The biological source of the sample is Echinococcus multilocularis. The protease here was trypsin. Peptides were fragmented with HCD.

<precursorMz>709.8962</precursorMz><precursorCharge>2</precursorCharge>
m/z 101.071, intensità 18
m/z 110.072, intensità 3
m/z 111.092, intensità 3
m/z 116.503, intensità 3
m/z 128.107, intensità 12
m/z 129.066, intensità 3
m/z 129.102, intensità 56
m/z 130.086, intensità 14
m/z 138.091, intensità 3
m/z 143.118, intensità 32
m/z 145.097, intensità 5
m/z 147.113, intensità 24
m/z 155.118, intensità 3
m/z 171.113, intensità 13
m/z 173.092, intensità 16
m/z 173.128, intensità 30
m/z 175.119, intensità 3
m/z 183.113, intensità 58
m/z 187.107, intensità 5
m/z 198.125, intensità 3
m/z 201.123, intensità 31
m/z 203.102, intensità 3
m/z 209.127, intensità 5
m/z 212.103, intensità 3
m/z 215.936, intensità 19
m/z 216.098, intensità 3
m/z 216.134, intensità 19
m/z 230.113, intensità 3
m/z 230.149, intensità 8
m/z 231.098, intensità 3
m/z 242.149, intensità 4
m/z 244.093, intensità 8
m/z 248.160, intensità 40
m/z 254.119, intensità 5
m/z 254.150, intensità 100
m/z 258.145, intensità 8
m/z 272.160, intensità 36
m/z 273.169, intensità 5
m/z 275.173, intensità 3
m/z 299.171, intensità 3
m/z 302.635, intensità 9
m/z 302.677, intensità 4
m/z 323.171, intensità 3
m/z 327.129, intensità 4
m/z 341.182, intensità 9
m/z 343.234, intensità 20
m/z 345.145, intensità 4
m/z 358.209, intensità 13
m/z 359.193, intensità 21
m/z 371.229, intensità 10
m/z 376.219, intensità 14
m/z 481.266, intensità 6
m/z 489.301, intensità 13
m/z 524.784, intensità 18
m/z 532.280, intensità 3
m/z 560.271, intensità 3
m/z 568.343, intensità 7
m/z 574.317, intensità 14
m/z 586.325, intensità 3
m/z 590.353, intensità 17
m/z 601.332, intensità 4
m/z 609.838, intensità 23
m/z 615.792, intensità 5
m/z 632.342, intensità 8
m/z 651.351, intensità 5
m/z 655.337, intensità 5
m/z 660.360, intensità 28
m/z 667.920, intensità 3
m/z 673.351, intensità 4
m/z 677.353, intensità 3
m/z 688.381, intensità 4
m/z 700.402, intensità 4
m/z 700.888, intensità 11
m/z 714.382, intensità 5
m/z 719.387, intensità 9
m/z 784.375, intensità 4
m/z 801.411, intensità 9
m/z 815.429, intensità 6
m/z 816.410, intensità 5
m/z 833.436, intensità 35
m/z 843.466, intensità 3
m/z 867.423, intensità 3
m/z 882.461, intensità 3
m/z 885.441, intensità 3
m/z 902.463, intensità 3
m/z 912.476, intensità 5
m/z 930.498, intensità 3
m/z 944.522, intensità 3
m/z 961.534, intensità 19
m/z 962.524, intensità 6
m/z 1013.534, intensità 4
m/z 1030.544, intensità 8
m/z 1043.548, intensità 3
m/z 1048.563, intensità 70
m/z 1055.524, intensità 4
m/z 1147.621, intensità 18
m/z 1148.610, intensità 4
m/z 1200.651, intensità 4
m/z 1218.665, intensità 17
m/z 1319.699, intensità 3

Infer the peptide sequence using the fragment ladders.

The precursor at m/z 709.8962 with charge 2+ has a neutral mass of 1417.778 Da.

y-ion series, C-terminus onward, starting at 19.018 (water plus a proton):
y1 147.113: +128.095 = K
y2 248.160: +101.047 = T
y3 376.219: +128.059 = Q
y4 489.301: +113.082 = L/I
y5 590.353: +101.052 = T
y6 719.387: +129.034 = E
y7 833.436: +114.049 = N
y8 961.534: +128.098 = K
y9 1048.563: +87.029 = S
y10 1147.621: +99.058 = V
y11 1218.665: +71.044 = A
y12 1319.699: +101.034 = T
Final y -> MH+: 99.09 = V

The b series is read from the N-terminus and starts from a proton (1.007):
b2 201.123: +200.116 = a gap that fits L/I + S, or T + V (order open)
b3 272.160: +71.037 = A
b4 371.229: +99.069 = V
b ion 700.402: +329.173 = an unresolved gap
b ion 930.498: +230.096 = a gap that fits E + T, or M + V (order open)

The match is VTAVSKNETLQTK (calculated mass 1417.778 Da). Note that the steps do not separate L from I.

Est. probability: 0.99
Peak labels: 101.071 = immonium Q | 129.102 = y_1-H2O | 130.086 = y_1-NH3 | 143.118 = int. AV-CO | 145.097 = int. TA-CO | 147.113 = y_1 | 171.113 = int. AV | 173.092 = int. TA | 173.128 = a_2 | 183.113 = b_2-H2O | 187.107 = int. VS | 198.125 = int. SK-H2O | 201.123 = b_2 | 203.102 = int. ET-CO | 212.103 = int. QT-H2O | 216.098 = int. NE-CO | 216.134 = int. SK | 230.113 = int. QT | 230.149 = y_2-H2O | 231.098 = int. ET | 242.149 = int. LQ | 244.093 = int. NE | 248.160 = y_2 | 254.150 = b_3-H2O | 258.145 = int. AVS | 272.160 = b_3 | 343.234 = a_4 | 358.209 = y_3-H2O | 359.193 = y_3-NH3 | 371.229 = b_4 | 376.219 = y_3 | 481.266 = y_8²⁺ | 489.301 = y_4 | 524.784 = y_9²⁺ | 568.343 = b_6-H2O | 574.317 = y_10²⁺ | 586.325 = b_11²⁺ | 590.353 = y_5 | 601.332 = y_11-NH3²⁺ | 609.838 = y_11²⁺ | 651.351 = y_12-H2O²⁺ | 660.360 = y_12²⁺ | 700.402 = b_7 | 700.888 = p-H2O²⁺ | 719.387 = y_6 | 815.429 = y_7-H2O | 816.410 = y_7-NH3 | 833.436 = y_7 | 912.476 = b_9-H2O | 930.498 = b_9 | 961.534 = y_8 | 1030.544 = y_9-H2O | 1048.563 = y_9 | 1147.621 = y_10 | 1200.651 = y_11-H2O | 1218.665 = y_11 | 1319.699 = y_12